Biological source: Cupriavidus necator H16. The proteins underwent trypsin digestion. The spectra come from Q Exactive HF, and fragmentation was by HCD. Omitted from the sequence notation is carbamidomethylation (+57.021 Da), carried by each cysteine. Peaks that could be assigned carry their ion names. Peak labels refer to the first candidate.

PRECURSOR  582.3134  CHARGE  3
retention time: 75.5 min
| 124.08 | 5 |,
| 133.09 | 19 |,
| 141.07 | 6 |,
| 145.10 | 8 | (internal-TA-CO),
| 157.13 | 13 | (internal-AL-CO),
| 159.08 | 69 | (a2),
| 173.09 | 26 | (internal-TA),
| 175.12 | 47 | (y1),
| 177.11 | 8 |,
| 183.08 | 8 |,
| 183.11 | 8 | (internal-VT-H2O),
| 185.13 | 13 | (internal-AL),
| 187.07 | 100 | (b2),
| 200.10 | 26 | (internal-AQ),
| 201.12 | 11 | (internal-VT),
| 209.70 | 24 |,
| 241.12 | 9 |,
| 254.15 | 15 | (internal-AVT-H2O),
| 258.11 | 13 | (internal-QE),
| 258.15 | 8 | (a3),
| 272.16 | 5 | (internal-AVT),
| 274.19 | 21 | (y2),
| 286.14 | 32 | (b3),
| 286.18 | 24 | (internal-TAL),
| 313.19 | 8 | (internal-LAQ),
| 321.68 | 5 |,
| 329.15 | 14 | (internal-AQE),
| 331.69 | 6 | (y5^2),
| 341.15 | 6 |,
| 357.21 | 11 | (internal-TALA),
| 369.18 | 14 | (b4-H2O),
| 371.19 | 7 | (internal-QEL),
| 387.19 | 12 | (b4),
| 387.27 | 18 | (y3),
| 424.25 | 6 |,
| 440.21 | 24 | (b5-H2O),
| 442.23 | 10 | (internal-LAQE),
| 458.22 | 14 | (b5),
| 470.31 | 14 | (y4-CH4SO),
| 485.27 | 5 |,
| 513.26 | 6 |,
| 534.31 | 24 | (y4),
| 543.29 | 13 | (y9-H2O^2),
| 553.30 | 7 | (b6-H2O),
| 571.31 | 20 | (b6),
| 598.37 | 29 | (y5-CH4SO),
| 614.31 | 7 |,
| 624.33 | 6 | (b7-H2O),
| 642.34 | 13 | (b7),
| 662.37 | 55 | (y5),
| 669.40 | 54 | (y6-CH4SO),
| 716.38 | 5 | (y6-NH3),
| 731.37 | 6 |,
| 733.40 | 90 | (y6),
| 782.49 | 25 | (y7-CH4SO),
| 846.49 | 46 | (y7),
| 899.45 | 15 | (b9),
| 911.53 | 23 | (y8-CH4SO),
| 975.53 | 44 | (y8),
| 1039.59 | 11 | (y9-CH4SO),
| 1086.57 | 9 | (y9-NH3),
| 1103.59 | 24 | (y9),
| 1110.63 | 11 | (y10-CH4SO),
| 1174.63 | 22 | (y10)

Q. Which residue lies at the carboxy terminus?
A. Arginine [R].

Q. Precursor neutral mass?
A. Result 1743.918 Da; calc: (m/z − 1.00728) × 3.

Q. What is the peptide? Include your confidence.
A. {"DAVTALAQELAQM[Oxidation]IVR": "99%"}

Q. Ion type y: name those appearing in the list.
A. y1, y2, y3, y4, y5, y6, y7, y8, y9 and y10.

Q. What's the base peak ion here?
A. m/z 187.07 is assigned as b2, that is, the first 2 residues (DA), charge 1+.